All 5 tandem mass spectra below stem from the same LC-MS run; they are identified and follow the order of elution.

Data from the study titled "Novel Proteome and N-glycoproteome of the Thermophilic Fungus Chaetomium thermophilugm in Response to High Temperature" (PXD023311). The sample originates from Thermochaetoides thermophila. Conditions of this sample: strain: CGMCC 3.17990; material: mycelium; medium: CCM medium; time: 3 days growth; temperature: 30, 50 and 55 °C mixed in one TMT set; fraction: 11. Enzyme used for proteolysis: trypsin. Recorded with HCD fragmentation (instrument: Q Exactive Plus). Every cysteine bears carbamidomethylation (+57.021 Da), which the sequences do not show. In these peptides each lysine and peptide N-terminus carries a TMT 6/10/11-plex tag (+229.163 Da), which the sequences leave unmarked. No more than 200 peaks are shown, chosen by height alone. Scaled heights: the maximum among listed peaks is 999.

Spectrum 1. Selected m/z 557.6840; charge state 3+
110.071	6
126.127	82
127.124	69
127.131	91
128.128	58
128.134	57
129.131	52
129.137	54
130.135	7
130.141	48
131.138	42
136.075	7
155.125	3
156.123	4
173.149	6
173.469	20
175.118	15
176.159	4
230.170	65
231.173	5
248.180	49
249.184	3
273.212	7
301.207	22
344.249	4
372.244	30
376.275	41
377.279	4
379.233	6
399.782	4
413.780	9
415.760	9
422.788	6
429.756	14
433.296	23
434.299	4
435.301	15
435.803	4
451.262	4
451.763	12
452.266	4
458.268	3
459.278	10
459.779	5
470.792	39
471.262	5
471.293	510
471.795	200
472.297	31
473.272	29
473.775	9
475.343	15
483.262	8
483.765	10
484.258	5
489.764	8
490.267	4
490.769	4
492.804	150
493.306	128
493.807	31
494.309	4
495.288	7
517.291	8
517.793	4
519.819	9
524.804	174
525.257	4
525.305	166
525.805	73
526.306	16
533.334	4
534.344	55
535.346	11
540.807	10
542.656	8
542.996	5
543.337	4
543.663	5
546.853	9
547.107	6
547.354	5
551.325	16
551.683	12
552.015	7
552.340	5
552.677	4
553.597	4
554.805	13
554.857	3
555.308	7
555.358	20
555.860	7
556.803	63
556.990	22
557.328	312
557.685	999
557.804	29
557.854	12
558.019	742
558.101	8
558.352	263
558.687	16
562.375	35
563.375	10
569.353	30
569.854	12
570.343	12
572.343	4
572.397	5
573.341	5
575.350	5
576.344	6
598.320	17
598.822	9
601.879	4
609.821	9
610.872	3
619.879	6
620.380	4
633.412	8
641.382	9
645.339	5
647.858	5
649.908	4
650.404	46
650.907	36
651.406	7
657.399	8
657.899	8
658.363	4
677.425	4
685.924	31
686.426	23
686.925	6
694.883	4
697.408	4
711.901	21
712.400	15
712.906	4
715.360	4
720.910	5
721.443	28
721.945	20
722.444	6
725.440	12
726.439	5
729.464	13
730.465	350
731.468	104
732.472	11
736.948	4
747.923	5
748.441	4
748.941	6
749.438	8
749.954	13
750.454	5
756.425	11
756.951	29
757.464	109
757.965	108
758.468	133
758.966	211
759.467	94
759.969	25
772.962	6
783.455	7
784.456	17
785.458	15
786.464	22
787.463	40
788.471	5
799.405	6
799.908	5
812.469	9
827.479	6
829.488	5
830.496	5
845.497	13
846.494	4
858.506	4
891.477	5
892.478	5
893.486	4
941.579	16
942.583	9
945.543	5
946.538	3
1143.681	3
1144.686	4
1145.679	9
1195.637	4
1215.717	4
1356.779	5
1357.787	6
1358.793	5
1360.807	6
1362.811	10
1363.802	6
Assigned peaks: tag reporter (126.13) | tag reporter (127.12) | tag reporter (127.13) | tag reporter (128.13) | tag reporter (128.13) | tag reporter (129.13) | tag reporter (129.14) | tag reporter (130.14) | tag reporter (130.14) | tag reporter (131.14) | intact tag (230.17) | intact tag isotope (231.17) | a1 (273.21) | b1 (301.21) | a2 (344.25) | b2 (372.24) | y1 (376.28) | y1 isotope (377.28) | b4++ (413.78) | y2 (433.30) | y2 isotope (434.30) | b5++ (471.29) | b5++ isotope (471.80) | b5++ 2nd isotope (472.30) | b6++ (519.82) | y3 (534.34) | y3 isotope (535.35) | parent-H2O+++ (551.68) | parent-H2O+++ isotope (552.02) | parent+++ (557.69) | parent+++ isotope (558.02) | parent+++ 2nd isotope (558.35) | parent+++ 3rd isotope (558.69) | b7++ (569.35) | b7++ isotope (569.85) | int(PKD) (570.34) | y7++ (601.88) | b8-H2O++ (610.87) | b8++ (619.88) | b8++ isotope (620.38) | y4 (633.41) | int(APKD) (641.38) | y8++ (650.40) | y8++ isotope (650.91) | y8++ 2nd isotope (651.41) | y9++ (685.92) | y9++ isotope (686.43) | y9++ 2nd isotope (686.93) | y5 (730.47) | y5 isotope (731.47) | y5 2nd isotope (732.47) | y6-H2O (827.48) | y6 (845.50) | y6 isotope (846.49) | b5 (941.58) | b5 isotope (942.58)
Sequence: AAPKDPVTGK, probability 0.99
Formula: C67[13C]12H134N15[15N]3O20; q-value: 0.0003; Organism: Chaetomium thermophilum

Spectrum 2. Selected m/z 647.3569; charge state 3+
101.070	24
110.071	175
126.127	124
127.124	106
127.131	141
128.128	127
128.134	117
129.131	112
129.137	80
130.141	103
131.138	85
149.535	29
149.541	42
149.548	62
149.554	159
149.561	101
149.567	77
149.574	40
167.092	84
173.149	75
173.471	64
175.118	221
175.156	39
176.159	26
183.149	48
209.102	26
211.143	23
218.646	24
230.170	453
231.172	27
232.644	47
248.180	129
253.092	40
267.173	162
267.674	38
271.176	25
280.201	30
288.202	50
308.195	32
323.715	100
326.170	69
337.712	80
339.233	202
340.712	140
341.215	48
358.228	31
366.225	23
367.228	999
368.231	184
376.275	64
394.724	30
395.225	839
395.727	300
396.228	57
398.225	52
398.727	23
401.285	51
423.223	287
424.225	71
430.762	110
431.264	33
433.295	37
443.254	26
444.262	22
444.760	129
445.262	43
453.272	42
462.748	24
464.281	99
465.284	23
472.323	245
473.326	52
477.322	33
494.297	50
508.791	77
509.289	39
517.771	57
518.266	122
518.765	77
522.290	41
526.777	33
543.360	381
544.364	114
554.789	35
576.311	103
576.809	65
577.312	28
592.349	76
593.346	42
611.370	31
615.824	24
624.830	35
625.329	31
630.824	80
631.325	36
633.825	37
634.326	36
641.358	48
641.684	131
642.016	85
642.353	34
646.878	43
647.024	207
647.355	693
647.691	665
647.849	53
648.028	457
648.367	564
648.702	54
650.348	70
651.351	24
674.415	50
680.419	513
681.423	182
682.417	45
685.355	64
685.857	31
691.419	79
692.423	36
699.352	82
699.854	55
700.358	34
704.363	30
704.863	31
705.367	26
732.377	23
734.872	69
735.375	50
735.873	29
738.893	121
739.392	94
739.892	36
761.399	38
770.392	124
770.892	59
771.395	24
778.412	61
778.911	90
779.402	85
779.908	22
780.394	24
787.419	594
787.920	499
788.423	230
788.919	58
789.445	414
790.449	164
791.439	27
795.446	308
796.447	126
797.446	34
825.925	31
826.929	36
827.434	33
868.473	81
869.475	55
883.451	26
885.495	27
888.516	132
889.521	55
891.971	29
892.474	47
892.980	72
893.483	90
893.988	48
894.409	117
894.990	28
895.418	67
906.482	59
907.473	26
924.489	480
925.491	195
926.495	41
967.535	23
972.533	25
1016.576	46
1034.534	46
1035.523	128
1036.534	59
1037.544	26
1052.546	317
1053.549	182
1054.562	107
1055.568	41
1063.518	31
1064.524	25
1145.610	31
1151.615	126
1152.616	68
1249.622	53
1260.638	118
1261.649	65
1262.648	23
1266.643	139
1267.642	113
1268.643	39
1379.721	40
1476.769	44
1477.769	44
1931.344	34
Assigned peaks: immonium Q (101.07) | immonium H (110.07) | tag reporter (126.13) | tag reporter (127.12) | tag reporter (127.13) | tag reporter (128.13) | tag reporter (128.13) | tag reporter (129.13) | tag reporter (129.14) | tag reporter (130.14) | tag reporter (131.14) | y1 (175.12) | int(PI-CO) (183.15) | int(HA) (209.10) | int(PI) (211.14) | intact tag (230.17) | intact tag isotope (231.17) | b2++ (232.64) | int(DH) (253.09) | y2-NH3 (271.18) | y2 (288.20) | int(PPI) (308.20) | int(PID) (326.17) | b4++ (337.71) | a1 (339.23) | y6++ (340.71) | y6++ isotope (341.22) | b1 (367.23) | b1 isotope (368.23) | b5++ (395.23) | b5++ isotope (395.73) | b5++ 2nd isotope (396.23) | y7++ (398.23) | y7++ isotope (398.73) | y3 (401.29) | int(PPID) (423.22) | int(PPID) isotope (424.23) | b6++ (444.76) | b6++ isotope (445.26) | y8++ (462.75) | b2 (464.28) | b2 isotope (465.28) | y4 (472.32) | y4 isotope (473.33) | b7++ (508.79) | b7++ isotope (509.29) | y9-H2O++ (517.77) | y9-NH3++ (518.27) | y9-NH3++ isotope (518.77) | int(PPIDV) (522.29) | y9++ (526.78) | y5 (543.36) | y5 isotope (544.36) | y10++ (576.31) | y10++ isotope (576.81) | y10++ 2nd isotope (577.31) | b9++ (630.82) | b9++ isotope (631.33) | y11++ (633.83) | y11++ isotope (634.33) | parent-H2O+++ (641.36) | parent-NH3+++ (641.68) | parent-NH3+++ isotope (642.02) | parent-NH3+++ 2nd isotope (642.35) | parent+++ (647.36) | parent+++ isotope (647.69) | parent+++ 2nd isotope (648.03) | parent+++ 3rd isotope (648.37) | int(PPIDVQ) (650.35) | int(PPIDVQ) isotope (651.35) | b4 (674.42) | y6 (680.42) | y6 isotope (681.42) | b10++ (699.35) | b10++ isotope (699.85) | b10++ 2nd isotope (700.36) | b11++ (734.87) | b11++ isotope (735.38) | b11++ 2nd isotope (735.87) | y13++ (738.89) | y13++ isotope (739.39) | y13++ 2nd isotope (739.89) | b12++ (770.39) | b12++ isotope (770.89) | b12++ 2nd isotope (771.40) | y7-NH3 (778.41) | y14-NH3++ (778.91) | y14++ (787.42) | y14++ isotope (787.92) | y14++ 2nd isotope (788.42) | y14++ 3rd isotope (788.92) | b5 (789.45) | b5 isotope (790.45) | y7 (795.45) | y7 isotope (796.45) | y7 2nd isotope (797.45) | b13++ (826.93) | b13++ isotope (827.43) | b6 (888.52) | b6 isotope (889.52) | y8-H2O (906.48) | y8 (924.49) | y8 isotope (925.49) | y8 2nd isotope (926.50) | b7 (1016.58) | y9-H2O (1034.53) | y9-NH3 (1035.52) | y9-NH3 isotope (1036.53) | y9-NH3 2nd isotope (1037.54) | y9 (1052.55) | y9 isotope (1053.55) | y9 2nd isotope (1054.56) | y9 3rd isotope (1055.57) | b8 (1145.61) | y10 (1151.62) | y10 isotope (1152.62) | y11-NH3 (1249.62) | b9 (1260.64) | b9 isotope (1261.65) | b9 2nd isotope (1262.65) | y11 (1266.64) | y11 isotope (1267.64) | y11 2nd isotope (1268.64) | y12 (1379.72) | y13 (1476.77) | y13 isotope (1477.77)
Sequence: HPPIDVQEDHAALIR, probability 0.99
Formula: C83[13C]4H139N24[15N]O25; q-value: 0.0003; Organism: Chaetomium thermophilum

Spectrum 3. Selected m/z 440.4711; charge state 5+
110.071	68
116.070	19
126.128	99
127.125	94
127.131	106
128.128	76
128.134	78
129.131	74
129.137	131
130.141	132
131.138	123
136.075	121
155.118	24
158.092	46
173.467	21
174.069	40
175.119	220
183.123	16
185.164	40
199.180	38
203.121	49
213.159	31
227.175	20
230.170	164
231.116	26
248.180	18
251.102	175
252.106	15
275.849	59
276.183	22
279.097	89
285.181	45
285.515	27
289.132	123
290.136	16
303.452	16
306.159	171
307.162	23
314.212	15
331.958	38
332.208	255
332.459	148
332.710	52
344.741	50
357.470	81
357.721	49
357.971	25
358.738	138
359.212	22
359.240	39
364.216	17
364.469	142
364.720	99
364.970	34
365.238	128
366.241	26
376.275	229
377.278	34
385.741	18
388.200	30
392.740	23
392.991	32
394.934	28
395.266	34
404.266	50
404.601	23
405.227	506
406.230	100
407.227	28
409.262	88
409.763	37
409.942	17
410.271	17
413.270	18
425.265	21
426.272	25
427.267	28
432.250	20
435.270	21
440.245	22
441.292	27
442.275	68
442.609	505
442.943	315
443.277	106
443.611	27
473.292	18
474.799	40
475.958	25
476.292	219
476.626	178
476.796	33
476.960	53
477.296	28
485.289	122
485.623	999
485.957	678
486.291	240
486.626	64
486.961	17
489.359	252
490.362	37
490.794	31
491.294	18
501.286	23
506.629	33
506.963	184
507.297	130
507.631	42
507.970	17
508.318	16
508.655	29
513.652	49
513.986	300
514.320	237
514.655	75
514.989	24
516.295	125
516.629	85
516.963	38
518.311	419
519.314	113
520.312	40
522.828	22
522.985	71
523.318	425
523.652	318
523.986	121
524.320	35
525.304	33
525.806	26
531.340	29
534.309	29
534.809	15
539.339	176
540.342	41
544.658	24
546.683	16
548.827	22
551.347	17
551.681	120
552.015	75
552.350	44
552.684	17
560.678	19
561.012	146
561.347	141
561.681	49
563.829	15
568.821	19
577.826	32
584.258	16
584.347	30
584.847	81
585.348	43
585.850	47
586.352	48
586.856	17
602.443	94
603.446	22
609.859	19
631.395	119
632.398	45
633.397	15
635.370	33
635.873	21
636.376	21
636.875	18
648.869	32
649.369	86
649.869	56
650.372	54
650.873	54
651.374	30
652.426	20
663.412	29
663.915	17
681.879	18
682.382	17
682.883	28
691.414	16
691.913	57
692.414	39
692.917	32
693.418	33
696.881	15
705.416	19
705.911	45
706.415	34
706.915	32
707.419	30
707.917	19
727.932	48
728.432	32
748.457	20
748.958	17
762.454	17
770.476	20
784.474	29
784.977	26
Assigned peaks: immonium H (110.07) | tag reporter (126.13) | tag reporter (127.13) | tag reporter (127.13) | tag reporter (128.13) | tag reporter (128.13) | tag reporter (129.13) | tag reporter (129.14) | tag reporter (130.14) | tag reporter (131.14) | y1-NH3 (158.09) | y1 (175.12) | int(IV-CO) (185.16) | int(LL-CO) (199.18) | int(VM-CO) (203.12) | int(IV) (213.16) | int(LL) (227.18) | intact tag (230.17) | int(VM) (231.12) | b3+++ (285.18) | b3+++ isotope (285.52) | y2-NH3 (289.13) | y2-NH3 isotope (290.14) | y2 (306.16) | y2 isotope (307.16) | b2++ (358.74) | b1 (359.21) | b2++ isotope (359.24) | y3-NH3 (388.20) | b4+++ (404.27) | b4+++ isotope (404.60) | y3 (405.23) | y3 isotope (406.23) | b3++ (427.27) | b5+++ (442.61) | b5+++ isotope (442.94) | b5+++ 2nd isotope (443.28) | b5+++ 3rd isotope (443.61) | int(KD) (473.29) | b6+++ (485.62) | b6+++ isotope (485.96) | b6+++ 2nd isotope (486.29) | b6+++ 3rd isotope (486.63) | y4-NH3 (501.29) | y4 (518.31) | y4 isotope (519.31) | y4 2nd isotope (520.31) | b7+++ (523.32) | b7+++ isotope (523.65) | b7+++ 2nd isotope (523.99) | b7+++ 3rd isotope (524.32) | b8+++ (561.01) | b8+++ isotope (561.35) | b8+++ 2nd isotope (561.68) | y5 (631.40) | y5 isotope (632.40) | y5 2nd isotope (633.40) | b5++ (663.41) | b5++ isotope (663.92) | b6++ (727.93) | b6++ isotope (728.43) | b7++ (784.47) | b7++ isotope (784.98)
Sequence: EKHKDELLIVMR, probability 0.99
Formula: C90[13C]12H175N22[15N]3O25S; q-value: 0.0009; Organism: Chaetomium thermophilum

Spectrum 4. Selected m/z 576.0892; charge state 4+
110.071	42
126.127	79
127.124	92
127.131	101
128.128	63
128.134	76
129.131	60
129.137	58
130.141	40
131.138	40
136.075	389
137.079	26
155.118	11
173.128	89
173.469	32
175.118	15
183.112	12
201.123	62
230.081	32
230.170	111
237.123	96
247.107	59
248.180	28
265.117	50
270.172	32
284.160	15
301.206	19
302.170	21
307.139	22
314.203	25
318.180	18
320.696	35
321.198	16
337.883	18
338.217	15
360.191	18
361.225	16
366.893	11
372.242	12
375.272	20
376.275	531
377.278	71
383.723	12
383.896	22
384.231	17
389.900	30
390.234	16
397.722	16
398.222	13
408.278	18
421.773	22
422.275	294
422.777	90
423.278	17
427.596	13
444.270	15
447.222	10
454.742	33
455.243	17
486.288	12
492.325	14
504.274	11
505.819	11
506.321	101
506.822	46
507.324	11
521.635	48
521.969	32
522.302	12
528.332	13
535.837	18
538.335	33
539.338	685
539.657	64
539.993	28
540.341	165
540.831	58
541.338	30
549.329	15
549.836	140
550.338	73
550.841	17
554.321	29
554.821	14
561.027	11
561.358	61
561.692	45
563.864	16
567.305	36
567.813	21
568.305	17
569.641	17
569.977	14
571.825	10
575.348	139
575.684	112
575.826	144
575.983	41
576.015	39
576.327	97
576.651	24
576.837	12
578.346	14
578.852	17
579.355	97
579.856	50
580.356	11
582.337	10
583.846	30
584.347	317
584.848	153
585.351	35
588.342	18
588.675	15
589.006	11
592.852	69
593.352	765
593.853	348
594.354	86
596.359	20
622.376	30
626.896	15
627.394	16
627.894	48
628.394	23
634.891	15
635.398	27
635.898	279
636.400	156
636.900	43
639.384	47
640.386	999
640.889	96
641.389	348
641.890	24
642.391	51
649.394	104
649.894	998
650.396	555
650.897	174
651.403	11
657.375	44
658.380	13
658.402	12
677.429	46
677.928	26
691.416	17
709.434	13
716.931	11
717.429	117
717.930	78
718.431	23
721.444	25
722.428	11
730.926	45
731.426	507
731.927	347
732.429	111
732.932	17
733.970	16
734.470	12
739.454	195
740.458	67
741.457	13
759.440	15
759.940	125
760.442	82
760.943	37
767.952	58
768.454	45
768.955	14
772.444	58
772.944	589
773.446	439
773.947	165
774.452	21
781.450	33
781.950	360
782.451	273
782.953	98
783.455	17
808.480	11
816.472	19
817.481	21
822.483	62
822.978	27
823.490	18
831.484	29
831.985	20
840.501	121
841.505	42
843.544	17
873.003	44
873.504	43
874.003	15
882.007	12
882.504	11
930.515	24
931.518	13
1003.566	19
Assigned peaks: tag reporter (126.13) | tag reporter (127.12) | tag reporter (127.13) | tag reporter (128.13) | tag reporter (128.13) | tag reporter (129.13) | tag reporter (129.14) | tag reporter (130.14) | tag reporter (131.14) | immonium Y (136.08) | immonium Y isotope (137.08) | int(SL-CO) (173.13) | int(SL-H2O) (183.11) | int(SL) (201.12) | intact tag (230.17) | int(YT-CO) (237.12) | int(YT-H2O) (247.11) | int(YT) (265.12) | y2++ (270.17) | int(TVT-H2O) (284.16) | b1 (301.21) | int(TVT) (302.17) | y3++ (320.70) | y3++ isotope (321.20) | y4-H2O++ (361.23) | b2 (372.24) | y1 (376.28) | y1 isotope (377.28) | b4++ (422.28) | b4++ isotope (422.78) | b4++ 2nd isotope (423.28) | b3 (486.29) | b6++ (506.32) | b6++ isotope (506.82) | b6++ 2nd isotope (507.32) | y2 (539.34) | y2 isotope (540.34) | b7-H2O++ (540.83) | b7++ (549.84) | b7++ isotope (550.34) | b7++ 2nd isotope (550.84) | b8-H2O++ (584.35) | b8-H2O++ isotope (584.85) | b8-H2O++ 2nd isotope (585.35) | b8++ (593.35) | b8++ isotope (593.85) | b8++ 2nd isotope (594.35) | y3-H2O (622.38) | y3 (640.39) | y3 isotope (641.39) | y3 2nd isotope (642.39) | b9++ (649.89) | b9++ isotope (650.40) | b9++ 2nd isotope (650.90) | b9++ 3rd isotope (651.40) | y4-H2O (721.44) | y4-NH3 (722.43) | b10++ (731.43) | b10++ isotope (731.93) | b10++ 2nd isotope (732.43) | b10++ 3rd isotope (732.93) | y4 (739.45) | y4 isotope (740.46) | y4 2nd isotope (741.46) | b11-H2O++ (772.94) | b11-H2O++ isotope (773.45) | b11-H2O++ 2nd isotope (773.95) | b11-H2O++ 3rd isotope (774.45) | b11++ (781.95) | b11++ isotope (782.45) | b11++ 2nd isotope (782.95) | b11++ 3rd isotope (783.46) | y5-H2O (822.48) | y5-H2O isotope (823.49) | b12++ (831.48) | b12++ isotope (831.99) | y5 (840.50) | y5 isotope (841.51) | b4 (843.54) | b13-H2O++ (873.00) | b13-H2O++ isotope (873.50) | b13-H2O++ 2nd isotope (874.00) | b13++ (882.01) | b13++ isotope (882.50) | y6 (1003.57)
Sequence: AANKPASSLYTVTYK, probability 0.99
Formula: C97[13C]12H176N21[15N]3O29; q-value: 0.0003; Organism: Chaetomium thermophilum

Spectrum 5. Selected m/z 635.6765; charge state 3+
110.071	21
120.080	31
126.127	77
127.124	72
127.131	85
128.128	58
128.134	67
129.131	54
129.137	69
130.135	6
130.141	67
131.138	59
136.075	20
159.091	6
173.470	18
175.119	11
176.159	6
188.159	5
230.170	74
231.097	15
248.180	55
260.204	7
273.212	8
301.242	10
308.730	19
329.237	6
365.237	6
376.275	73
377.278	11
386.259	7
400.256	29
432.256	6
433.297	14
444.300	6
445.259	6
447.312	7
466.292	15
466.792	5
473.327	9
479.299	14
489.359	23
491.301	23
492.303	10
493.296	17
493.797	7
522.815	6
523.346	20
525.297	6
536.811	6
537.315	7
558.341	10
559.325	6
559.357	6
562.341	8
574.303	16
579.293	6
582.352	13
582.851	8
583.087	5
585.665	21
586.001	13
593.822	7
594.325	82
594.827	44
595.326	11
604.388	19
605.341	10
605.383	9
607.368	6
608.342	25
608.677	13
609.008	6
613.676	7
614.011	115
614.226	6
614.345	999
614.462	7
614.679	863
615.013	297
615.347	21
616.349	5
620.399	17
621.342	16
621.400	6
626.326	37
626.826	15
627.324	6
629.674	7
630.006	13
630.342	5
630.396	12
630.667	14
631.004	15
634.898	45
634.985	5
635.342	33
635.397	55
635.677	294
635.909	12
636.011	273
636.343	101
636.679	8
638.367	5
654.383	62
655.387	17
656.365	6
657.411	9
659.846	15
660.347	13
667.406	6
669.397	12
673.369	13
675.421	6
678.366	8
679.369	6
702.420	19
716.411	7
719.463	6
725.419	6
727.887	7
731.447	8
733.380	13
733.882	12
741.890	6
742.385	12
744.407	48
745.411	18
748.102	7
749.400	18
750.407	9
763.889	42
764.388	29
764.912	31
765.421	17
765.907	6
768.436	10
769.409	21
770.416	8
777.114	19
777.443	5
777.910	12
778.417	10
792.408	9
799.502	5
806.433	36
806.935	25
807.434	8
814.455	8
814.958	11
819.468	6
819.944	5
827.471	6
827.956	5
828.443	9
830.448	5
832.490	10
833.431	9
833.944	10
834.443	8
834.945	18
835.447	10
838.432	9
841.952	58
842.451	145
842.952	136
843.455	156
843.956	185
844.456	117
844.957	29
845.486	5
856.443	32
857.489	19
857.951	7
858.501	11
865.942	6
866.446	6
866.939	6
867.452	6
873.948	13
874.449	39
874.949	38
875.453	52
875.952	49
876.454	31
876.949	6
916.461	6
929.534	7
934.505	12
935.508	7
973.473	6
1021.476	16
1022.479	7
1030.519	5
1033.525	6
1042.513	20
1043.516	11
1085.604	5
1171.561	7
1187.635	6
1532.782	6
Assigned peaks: immonium F (120.08) | tag reporter (126.13) | tag reporter (127.12) | tag reporter (127.13) | tag reporter (128.13) | tag reporter (128.13) | tag reporter (129.13) | tag reporter (129.14) | tag reporter (130.14) | tag reporter (130.14) | tag reporter (131.14) | immonium W (159.09) | intact tag (230.17) | y1 (376.28) | y1 isotope (377.28) | b3++ (432.26) | y2 (523.35) | b4++ (525.30) | parent-CH4SO+++ (614.35) | parent-CH4SO+++ isotope (614.68) | parent-CH4SO+++ 2nd isotope (615.01) | parent-CH4SO+++ 3rd isotope (615.35) | b6++ (626.33) | b6++ isotope (626.83) | b6++ 2nd isotope (627.32) | parent-H2O+++ (629.67) | parent-NH3+++ (630.01) | parent-NH3+++ isotope (630.34) | parent+++ (635.68) | parent+++ isotope (636.01) | parent+++ 2nd isotope (636.34) | parent+++ 3rd isotope (636.68) | y3 (654.38) | y3 isotope (655.39) | y8++ (764.91) | y4 (769.41) | y4 isotope (770.42) | b3-CH4SO (799.50) | y5-H2O (838.43) | b3-H2O (845.49) | y5 (856.44) | y6 (1042.51) | y6 isotope (1043.52) | y7 (1171.56) | b6-CH4SO (1187.64)
Sequence: M[Oxidation]KEWSDMFK, probability 0.90
Formula: C78[13C]12H140N15[15N]3O22S2; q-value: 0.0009; Organism: Chaetomium thermophilum